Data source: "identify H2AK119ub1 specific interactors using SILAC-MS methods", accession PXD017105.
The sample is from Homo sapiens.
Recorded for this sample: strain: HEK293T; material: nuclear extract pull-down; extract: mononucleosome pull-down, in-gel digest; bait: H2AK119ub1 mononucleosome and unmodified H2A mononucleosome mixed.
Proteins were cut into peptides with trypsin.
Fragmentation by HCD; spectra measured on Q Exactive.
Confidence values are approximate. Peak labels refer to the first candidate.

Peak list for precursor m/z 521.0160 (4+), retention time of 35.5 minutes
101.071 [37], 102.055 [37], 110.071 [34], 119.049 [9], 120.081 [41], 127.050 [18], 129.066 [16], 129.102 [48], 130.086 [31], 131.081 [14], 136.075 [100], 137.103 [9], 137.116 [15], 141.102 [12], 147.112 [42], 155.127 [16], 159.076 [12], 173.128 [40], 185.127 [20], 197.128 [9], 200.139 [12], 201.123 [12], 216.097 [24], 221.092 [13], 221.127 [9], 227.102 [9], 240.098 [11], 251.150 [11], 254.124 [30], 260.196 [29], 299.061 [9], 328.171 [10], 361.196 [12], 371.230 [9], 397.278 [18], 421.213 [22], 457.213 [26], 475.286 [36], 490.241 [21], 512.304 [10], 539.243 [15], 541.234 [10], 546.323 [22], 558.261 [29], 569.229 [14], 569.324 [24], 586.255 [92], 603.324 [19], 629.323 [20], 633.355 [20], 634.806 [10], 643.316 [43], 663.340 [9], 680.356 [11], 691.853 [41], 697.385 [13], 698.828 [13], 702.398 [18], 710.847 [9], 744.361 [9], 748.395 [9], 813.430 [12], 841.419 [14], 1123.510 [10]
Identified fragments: 147.112 -> y1, 260.196 -> y2, 475.286 -> y4, 546.323 -> y5, 633.355 -> y6, 663.340 -> y11++, 691.853 -> y12++, 748.395 -> y13++, 328.171 -> b2, 457.213 -> b3, 586.255 -> b4, 643.316 -> b10++, 129.102 -> y1-H2O, 130.086 -> y1-NH3, 371.230 -> y3-NH3, 569.229 -> b4-NH3, 634.806 -> b10-NH3++, 558.261 -> a4, 131.081 -> int. SA-CO, 159.076 -> int. SA, 216.097 -> int. SQ, 227.102 -> int. PE, 361.196 -> int. GFR, 101.071 -> Imm-Q, 102.055 -> Imm-E, 120.081 -> Imm-F, 136.075 -> Imm-Y
Proposed peptide: (cam)-NREELGFRPEYSASQLK - 65%; or NRE(cam)ELGFRPEYSASQLK - 10%
Same sequence; the site is what is uncertain.